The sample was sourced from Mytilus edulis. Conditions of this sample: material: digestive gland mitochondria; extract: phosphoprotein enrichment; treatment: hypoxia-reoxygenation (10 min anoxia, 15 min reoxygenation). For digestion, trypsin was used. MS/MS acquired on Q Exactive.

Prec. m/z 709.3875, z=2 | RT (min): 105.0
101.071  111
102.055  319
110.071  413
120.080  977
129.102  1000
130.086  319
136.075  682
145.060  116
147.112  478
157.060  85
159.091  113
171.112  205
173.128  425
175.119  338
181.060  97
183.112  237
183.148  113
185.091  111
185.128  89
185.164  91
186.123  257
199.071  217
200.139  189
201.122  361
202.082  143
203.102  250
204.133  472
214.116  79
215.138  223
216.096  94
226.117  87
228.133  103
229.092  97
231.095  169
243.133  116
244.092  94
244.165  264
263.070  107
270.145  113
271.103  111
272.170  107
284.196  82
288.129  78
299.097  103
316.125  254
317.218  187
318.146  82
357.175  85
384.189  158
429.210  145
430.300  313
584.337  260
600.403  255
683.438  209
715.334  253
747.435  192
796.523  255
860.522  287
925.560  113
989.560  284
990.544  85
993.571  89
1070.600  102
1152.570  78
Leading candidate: SGGNLEIM(ox)GLLLGK [very strong]
Modified residues: oxidation on M8
Chemical formula: C61H108N16O20S
Calculated mass: 1416.7647 Da
Explained intensity: 44%
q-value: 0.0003
Organism: Mytilus edulis
Neutral mass: 1416.760 Da
Stretches of unproven order: S1-G2, G9-L10
Marked peaks: y1-H2O = 129.102 | y1 = 147.112 | y2 = 204.133 | y1-NH3 = 130.086 | imm. E = 102.055 | y4 = 430.300 | y8 = 860.522 | y9 = 989.560 | y2-H2O = 186.123 | y8-CH4SO = 796.523 | y6 = 600.403 | b4 = 316.125 | y7-CH4SO = 683.438 | y7 = 747.435 | y3 = 317.218 | b5 = 429.210 | b3 = 202.082 | b2 = 145.060 | y9-CH4SO = 925.560 | b4-NH3 = 299.097 | internal-GGN = 229.092 | internal-NLE = 357.175 | internal-IM(ox)G = 318.146 | internal-GLL = 284.196 | a4 = 288.129